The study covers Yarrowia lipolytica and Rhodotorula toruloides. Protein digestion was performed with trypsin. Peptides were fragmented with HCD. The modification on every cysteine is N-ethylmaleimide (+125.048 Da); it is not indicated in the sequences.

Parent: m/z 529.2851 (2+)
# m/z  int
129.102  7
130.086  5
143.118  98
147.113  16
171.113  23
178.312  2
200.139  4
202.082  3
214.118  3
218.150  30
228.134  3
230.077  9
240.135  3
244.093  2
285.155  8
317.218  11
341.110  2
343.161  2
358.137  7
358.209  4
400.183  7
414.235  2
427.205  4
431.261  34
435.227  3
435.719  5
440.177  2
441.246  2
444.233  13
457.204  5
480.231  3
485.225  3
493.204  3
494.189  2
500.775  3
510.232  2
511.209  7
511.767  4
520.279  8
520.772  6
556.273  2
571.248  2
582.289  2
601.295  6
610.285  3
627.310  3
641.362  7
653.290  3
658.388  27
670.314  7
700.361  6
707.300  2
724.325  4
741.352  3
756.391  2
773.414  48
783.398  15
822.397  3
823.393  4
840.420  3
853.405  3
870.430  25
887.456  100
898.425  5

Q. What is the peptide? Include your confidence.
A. GLNDQVNVAK
Estimated probability: 99%

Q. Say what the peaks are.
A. 887.46 y(8); 143.12 a(2); 773.41 y(7); 431.26 y(4); 218.15 y(2); 658.39 y(6); 870.43 y(8)-NH3; 171.11 b(2); 147.11 y(1); 444.23 y(8) 2+; 317.22 y(3); 230.08 internal ND; 520.28 parent-H2O 2+; 285.16 b(3); 641.36 y(6)-NH3; 129.10 y(1)-H2O; 358.14 internal NDQ; 400.18 b(4); 520.77 parent-NH3 2+; 457.20 internal NDQV; 130.09 y(1)-NH3; 435.72 y(8)-NH3 2+; 823.39 b(8)-NH3; 724.33 b(7)-NH3; 200.14 y(2)-H2O; 228.13 internal LN; 610.29 b(6)-NH3; 627.31 b(6); 214.12 internal VN; 202.08 internal ND-CO; 435.23 y(8)-H2O 2+; 741.35 b(7); 500.78 y(9) 2+; 840.42 b(8); 756.39 y(7)-NH3; 244.09 internal DQ; 414.24 y(4)-NH3; 343.16 internal LND; 441.25 internal QVNV; 510.23 b(5)-H2O

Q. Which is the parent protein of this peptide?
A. RHTO0S09e07800g1_1 (RHTO0S_09e07800g, A0A061B441, Rhodotorula toruloides), residues 952 to 961 (not unique: other genes encoding it, 2).